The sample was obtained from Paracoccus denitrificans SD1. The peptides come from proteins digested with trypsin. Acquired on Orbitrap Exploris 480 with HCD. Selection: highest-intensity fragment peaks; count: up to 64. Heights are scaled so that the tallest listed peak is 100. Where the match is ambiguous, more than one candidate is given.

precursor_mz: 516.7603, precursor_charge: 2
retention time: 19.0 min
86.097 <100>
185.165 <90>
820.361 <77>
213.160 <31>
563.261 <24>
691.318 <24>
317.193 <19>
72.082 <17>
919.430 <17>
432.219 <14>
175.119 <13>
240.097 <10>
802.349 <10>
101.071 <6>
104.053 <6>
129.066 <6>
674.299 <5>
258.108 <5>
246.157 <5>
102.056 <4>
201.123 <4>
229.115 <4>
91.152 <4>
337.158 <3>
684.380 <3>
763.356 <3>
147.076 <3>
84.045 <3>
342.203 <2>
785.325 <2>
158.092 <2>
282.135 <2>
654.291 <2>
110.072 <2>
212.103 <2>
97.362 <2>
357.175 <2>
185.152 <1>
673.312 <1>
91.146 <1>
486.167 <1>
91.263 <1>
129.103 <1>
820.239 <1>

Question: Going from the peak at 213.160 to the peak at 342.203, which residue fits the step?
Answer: The residue matching the gap of 129.043 is glutamate (E), residue mass 129.043.

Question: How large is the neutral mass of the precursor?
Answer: 1031.506 Da. Working: subtract the proton mass 1.00728 from the m/z, then multiply by 2.

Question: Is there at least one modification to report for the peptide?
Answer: No modification to report.

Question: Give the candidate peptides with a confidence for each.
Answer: IVEQMDAAR
Assignment confidence: 99%

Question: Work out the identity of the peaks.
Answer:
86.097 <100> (imm(L/I))
185.165 <90> (a2)
820.361 <77> (y7)
213.160 <31> (b2)
563.261 <24> (y5)
691.318 <24> (y6)
317.193 <19> (y3)
72.082 <17> (imm(V))
919.430 <17> (y8)
432.219 <14> (y4)
175.119 <13> (y1)
240.097 <10> (int(EQ-18))
802.349 <10> (y7-18)
101.071 <6> (imm(Q))
104.053 <6> (imm(M))
129.066 <6> (unassigned)
674.299 <5> (y6-17)
258.108 <5> (int(EQ))
246.157 <5> (y2)
102.056 <4> (imm(E))
201.123 <4> (unassigned)
229.115 <4> (unassigned)
91.152 <4> (unassigned)
337.158 <3> (y6-18^2)
684.380 <3> (unassigned)
763.356 <3> (unassigned)
147.076 <3> (unassigned)
84.045 <3> (imm(E-18))
342.203 <2> (b3)
785.325 <2> (unassigned)
158.092 <2> (y1-17)
282.135 <2> (y5^2)
654.291 <2> (unassigned)
110.072 <2> (unassigned)
212.103 <2> (unassigned)
97.362 <2> (unassigned)
357.175 <2> (int(VEQ))
185.152 <1> (unassigned)
673.312 <1> (y6-18)
91.146 <1> (unassigned)
486.167 <1> (unassigned)
91.263 <1> (unassigned)
129.103 <1> (unassigned)
820.239 <1> (unassigned)

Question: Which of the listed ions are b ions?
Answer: b2 and b3.

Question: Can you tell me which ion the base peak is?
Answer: The peak at m/z 86.097 is imm(L/I): the immonium ion of leucine or isoleucine.

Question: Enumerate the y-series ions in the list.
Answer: y1, y2, y3, y4, y5, y6, y7 and y8.